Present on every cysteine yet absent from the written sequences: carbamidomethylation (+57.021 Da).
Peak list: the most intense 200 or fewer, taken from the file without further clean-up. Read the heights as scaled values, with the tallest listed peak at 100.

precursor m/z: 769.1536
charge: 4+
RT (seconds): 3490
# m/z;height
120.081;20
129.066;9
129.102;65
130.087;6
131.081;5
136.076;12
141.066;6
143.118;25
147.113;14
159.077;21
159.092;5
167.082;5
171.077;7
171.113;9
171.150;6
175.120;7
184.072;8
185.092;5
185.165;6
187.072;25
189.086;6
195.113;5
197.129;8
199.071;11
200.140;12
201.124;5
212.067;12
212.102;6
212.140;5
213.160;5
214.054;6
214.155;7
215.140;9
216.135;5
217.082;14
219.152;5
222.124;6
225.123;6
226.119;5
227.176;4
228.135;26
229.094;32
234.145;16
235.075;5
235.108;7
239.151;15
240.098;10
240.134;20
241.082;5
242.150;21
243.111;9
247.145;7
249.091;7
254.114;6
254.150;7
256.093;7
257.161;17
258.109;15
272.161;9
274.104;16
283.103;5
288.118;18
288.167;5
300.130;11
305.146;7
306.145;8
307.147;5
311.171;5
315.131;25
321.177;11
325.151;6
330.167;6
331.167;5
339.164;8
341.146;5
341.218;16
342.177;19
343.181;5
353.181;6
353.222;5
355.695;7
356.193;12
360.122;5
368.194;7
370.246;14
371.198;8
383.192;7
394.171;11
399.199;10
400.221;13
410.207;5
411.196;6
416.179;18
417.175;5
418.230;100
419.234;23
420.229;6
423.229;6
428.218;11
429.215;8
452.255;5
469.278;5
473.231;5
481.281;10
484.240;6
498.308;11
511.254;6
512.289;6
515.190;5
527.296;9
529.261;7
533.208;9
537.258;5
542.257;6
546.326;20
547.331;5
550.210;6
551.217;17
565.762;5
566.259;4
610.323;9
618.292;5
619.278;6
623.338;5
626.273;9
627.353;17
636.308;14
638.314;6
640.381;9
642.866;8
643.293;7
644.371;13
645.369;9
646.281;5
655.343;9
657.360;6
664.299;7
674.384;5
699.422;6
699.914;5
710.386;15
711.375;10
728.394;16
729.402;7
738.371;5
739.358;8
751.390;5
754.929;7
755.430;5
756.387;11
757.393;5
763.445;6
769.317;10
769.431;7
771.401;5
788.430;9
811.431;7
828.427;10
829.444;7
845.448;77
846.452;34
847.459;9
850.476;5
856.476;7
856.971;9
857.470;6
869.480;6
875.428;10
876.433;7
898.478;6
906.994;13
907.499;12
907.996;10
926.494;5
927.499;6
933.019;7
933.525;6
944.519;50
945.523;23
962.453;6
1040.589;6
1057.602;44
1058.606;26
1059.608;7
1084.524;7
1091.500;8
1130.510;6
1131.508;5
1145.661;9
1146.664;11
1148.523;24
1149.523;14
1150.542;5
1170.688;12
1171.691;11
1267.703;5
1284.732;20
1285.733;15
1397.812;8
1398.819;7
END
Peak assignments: 147.113 y1+ +K; 234.145 y2+ +S; 321.177 y3+ +S; 418.230 y4+ +P; 546.326 y5+ +K; 674.384 y6+ +Q; 788.430 y7+ +N; 845.448 y8+ +G; 423.229 y8++; 944.519 y9+ +V; 1057.602 y10+ +L; 1170.688 y11+ +I; 1284.732 y12+ +N; 642.866 y12++; 1397.812 y13+ +L; 763.445 y14++ +Q; 856.476 y16++ +GE; 906.994 y17++ +T; 257.161 b2+ +KQ; 370.246 b3+ +L; 498.308 b4+ +Q; 627.353 b5+ +E; 728.394 b6+ +T; 875.428 b7+ +M[Oxidation]; 962.453 b8+ +S; 1091.500 b9+ +E; 1148.523 b10+ +G; 129.102 y1-H2O+; 130.087 y1-NH3+; 216.135 y2-H2O+; 400.221 y4-H2O+; 657.360 y6-NH3+; 771.401 y7-NH3+; 828.427 y8-NH3+; 927.499 y9-NH3+; 1267.703 y12-NH3+; 754.929 y14-NH3++; 898.478 y17-NH3++; 239.151 b2-H2O+; 240.134 b2-NH3+; 120.081 b2-H2O++; 353.222 b3-NH3+; 481.281 b4-NH3+; 610.323 b5-NH3+; 710.386 b6-H2O+; 711.375 b6-NH3+; 355.695 b6-H2O++; 811.431 b7-CH4SO+; 429.215 b7-H2O++; 1084.524 b10-CH4SO+; 1130.510 b10-H2O+; 565.762 b10-H2O++; 131.081 TG-CO internal; 141.066 TG-H2O internal; 143.118 GI-CO internal; 159.077 TG internal; 167.082 PS-H2O internal; 171.113 GI internal; 185.092 PS internal; 185.165 LV-CO internal; 187.072 EG internal; 189.086 SE-CO internal; 197.129 IT-H2O internal; 199.071 SE-H2O internal; 200.140 LN-CO internal; 213.160 LV internal; 214.155 QL-CO internal; 215.140 IT internal; 217.082 SE internal; 227.176 IL internal; 228.135 LN internal; 235.075 M[Oxidation]S internal; 240.098 QE-H2O internal; 242.150 QL internal; 243.111 NQ internal; 249.091 TM[Oxidation] internal; 254.150 GIT-H2O internal; 256.093 SEG-H2O internal; 258.109 QE internal; 272.161 GIT internal; 274.104 SEG internal; 288.118 TGE internal; 300.130 GNQ internal; 315.131 GEQ internal; 341.218 LNI internal; 356.193 QLN internal; 399.199 VGNQ internal; 416.179 TGEQ internal; 428.218 GEQL internal; 469.278 QLNI internal; 419.234 y4+ isotope; 547.331 y5+ isotope; 566.259 b10-H2O++ isotope; 729.402 b6+ isotope; 755.430 y14-NH3++ isotope; 846.452 y8+ isotope; 847.459 y8+ 2nd isotope; 856.971 y16++ isotope; 857.470 y16++ 2nd isotope; 876.433 b7+ isotope; 907.499 y17++ isotope; 907.996 y17++ 2nd isotope; 945.523 y9+ isotope; 1058.606 y10+ isotope; 1059.608 y10+ 2nd isotope; 1131.508 b10-H2O+ isotope; 1149.523 b10+ isotope; 1171.691 y11+ isotope; 1285.733 y12+ isotope; 1398.819 y13+ isotope
Suggested sequence: KQLQETM[Oxidation]SEGITGEQLNILVGNQKPSSK (prob. 99%)
Calculated mass: 3072.5761 Da
Intensity explained: 70%
Cleavages seen: 25 of 27
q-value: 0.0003
Taxon: Treponema denticola
Neutral mass: 3072.585 Da
Residues the ladder does not order: K1-Q2, G13-E14

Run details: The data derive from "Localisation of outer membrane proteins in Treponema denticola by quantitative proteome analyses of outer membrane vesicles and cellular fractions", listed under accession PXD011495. The sample was obtained from Treponema denticola ATCC 35405. The protease used was trypsin. Mass spectrometer: Q Exactive. Fragmentation method: HCD.